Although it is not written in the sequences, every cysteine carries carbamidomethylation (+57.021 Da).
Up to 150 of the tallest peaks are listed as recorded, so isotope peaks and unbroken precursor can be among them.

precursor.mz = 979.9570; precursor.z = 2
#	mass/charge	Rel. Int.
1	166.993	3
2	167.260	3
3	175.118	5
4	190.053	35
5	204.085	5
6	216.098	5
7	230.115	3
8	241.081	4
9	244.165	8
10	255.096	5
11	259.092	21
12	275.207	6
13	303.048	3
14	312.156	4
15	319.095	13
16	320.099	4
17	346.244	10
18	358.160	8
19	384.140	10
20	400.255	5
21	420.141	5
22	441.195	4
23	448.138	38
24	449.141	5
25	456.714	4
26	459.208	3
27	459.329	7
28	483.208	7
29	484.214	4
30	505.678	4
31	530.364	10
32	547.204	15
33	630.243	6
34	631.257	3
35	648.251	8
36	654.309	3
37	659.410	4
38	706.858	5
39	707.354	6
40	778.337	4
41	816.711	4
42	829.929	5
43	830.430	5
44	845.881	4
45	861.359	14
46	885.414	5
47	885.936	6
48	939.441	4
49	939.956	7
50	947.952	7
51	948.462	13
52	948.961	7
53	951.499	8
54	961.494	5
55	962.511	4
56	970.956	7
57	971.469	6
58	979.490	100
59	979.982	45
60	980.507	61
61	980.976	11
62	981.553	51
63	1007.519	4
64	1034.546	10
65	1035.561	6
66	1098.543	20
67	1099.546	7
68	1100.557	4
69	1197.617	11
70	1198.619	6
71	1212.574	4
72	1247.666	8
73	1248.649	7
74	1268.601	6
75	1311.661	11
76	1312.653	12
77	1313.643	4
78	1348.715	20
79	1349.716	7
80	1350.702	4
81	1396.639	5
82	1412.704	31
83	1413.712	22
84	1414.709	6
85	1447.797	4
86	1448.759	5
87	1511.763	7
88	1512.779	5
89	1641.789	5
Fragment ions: y2+ +KK at 275.207; y3+ +A at 346.244; y4+ +I at 459.329; y5+ +A at 530.364; y6+ +E at 659.410; y8+ +EY at 951.499; y9+ +M(ox) at 1098.543; y10+ +V at 1197.617; y11+ +N at 1311.661; y12+ +T at 1412.704; y12++ at 706.858; y13+ +V at 1511.763; b1+ +(ac)-M(ox) at 190.053; b2+ +E at 319.095; b3+ +E at 448.138; b4+ +V at 547.204; b5+ +T at 648.251; b7+ +NV at 861.359; y9-CH4SO+ at 1034.546; y11-CH4SO+ at 1247.666; b2-CH4SO+ at 255.096; b3-CH4SO+ at 384.140; b4-CH4SO+ at 483.208; b5-H2O+ at 630.243; a3+ at 420.141; p-CH4SO++ at 947.952; p-H2O++ at 970.956; internal TN at 216.098; internal EE-H2O at 241.081; internal EE at 259.092; internal EEV at 358.160; internal EEVT at 459.208; b2+ M+1 at 320.099; b3+ M+1 at 449.141; b4-CH4SO+ M+1 at 484.214; y12++ M+1 at 707.354; p-CH4SO++ M+1 at 948.462; p-CH4SO++ M+2 at 948.961; y9+ M+1 at 1099.546; y9+ M+2 at 1100.557; y10+ M+1 at 1198.619; y11+ M+1 at 1312.653; y12+ M+1 at 1413.712; y12+ M+2 at 1414.709; y13+ M+1 at 1512.779
Call: (ac)-M(ox)EEVTNVM(ox)EYEAIAKK, 0.99
Modifications: acetylation on the N-terminus, oxidation on M1 and oxidation on M8 | Calculated monoisotopic mass: 1957.9013 Da | Mass error: -0.9 ppm | Share of listed intensity explained: 50% | Cleavages seen: 13 of 15 | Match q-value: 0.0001 | Neutral mass: 1957.899 Da | Order taken from the database: E9-Y10

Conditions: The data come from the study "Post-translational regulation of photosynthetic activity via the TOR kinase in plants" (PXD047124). Source organism: Nicotiana benthamiana. Recorded for this sample: material: leaf; treatment: biotin labelling; extract: streptavidin enrichment of biotinylated proteins. Digestion protease: trypsin. Mass spectrometer Q Exactive, fragmentation HCD.